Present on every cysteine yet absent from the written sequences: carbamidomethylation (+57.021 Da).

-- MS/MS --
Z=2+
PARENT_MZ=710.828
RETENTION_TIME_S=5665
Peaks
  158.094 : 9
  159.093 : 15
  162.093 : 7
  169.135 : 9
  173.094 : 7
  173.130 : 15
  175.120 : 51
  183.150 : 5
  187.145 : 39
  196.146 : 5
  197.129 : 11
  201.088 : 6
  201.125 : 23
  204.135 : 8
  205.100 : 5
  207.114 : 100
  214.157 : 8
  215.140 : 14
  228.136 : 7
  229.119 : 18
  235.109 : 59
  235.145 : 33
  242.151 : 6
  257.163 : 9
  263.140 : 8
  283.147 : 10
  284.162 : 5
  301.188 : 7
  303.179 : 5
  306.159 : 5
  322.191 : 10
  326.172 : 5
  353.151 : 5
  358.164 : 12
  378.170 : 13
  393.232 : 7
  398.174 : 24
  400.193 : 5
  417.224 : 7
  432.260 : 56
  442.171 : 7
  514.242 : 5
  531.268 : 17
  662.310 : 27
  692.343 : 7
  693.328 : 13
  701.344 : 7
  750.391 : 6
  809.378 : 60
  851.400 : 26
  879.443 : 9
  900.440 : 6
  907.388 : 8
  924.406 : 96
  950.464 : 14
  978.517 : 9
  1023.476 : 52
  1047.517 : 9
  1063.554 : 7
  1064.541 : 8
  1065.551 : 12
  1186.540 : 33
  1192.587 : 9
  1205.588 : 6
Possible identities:
  SFYVDFMNNQR [90%]
Modifications: none; Elemental formula: C63H89N17O19S; Theoretical neutral mass: 1419.6241 Da; Observed mass: 1419.641 Da; Termini: one end was not made by the enzyme
Fragment matches: y1 = 175.120 | y2 = 303.179 | y3 = 417.224 | y4 = 531.268 | y5 = 662.310 | y6 = 809.378 | y7 = 924.406 | y8 = 1023.476 | y9 = 1186.540 | b2 = 235.109 | b3 = 398.174 | y1-NH3 = 158.094 | y3-NH3 = 400.193 | y4-NH3 = 514.242 | y7-NH3 = 907.388 | a2 = 207.114 | internal YV-CO = 235.145 | internal YV = 263.140 | internal YVD = 378.170

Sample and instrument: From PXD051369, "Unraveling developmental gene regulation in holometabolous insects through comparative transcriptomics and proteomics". The sample was prepared from Bombyx mori. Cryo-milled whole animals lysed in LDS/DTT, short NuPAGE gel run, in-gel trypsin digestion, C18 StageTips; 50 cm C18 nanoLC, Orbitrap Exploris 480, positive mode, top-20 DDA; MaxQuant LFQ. Proteolytic enzyme: trypsin. Tandem mass spectra were obtained on Orbitrap Exploris 480 by means of HCD fragmentation.